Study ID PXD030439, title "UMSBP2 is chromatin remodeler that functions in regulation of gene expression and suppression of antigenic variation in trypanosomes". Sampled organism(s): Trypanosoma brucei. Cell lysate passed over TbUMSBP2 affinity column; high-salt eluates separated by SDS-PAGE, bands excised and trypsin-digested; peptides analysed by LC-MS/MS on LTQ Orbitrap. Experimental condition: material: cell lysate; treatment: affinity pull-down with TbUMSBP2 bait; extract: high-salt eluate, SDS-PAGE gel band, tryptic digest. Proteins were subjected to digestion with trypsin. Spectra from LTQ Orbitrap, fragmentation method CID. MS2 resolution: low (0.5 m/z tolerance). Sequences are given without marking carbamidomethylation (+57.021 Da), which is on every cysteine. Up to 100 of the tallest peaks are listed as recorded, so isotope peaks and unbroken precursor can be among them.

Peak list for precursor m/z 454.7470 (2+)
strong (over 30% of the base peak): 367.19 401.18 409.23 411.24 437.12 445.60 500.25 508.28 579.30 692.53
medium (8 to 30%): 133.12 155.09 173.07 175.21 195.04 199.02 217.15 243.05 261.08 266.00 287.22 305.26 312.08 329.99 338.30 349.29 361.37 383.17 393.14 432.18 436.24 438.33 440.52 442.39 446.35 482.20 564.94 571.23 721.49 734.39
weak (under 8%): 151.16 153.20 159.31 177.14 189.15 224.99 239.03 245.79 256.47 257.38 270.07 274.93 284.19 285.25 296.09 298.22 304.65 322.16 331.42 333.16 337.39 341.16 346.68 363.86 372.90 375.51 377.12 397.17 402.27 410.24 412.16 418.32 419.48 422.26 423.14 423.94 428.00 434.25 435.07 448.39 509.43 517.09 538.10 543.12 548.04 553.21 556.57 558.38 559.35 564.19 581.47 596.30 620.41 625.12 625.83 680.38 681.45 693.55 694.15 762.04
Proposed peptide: DTLAVAYR [0.99]
Calculated mass: 907.4763 Da
Mass error: +3.4 ppm
Explained intensity: 52%
Protein: Fatty acyl CoA syntetase 1 (Tb09.160.2770, Q38FC0)
Species: Trypanosoma brucei
Neutral mass: 907.479 Da
Stretches of unproven order: D1-T2
Annotated peaks: 175.21 y1, 189.15 a2, 199.02 b2-H2O, 217.15 b2, 312.08 b3-H2O, 338.30 y2, 383.17 b4-H2O, 401.18 b4, 402.27 b4 iso1, 409.23 y3, 410.24 y3 iso1, 445.60 precursor-H2O++, 482.20 b5-H2O, 500.25 b5, 508.28 y4, 509.43 y4 iso1, 571.23 b6, 579.30 y5, 692.53 y6, 693.55 y6 iso1, 734.39 b7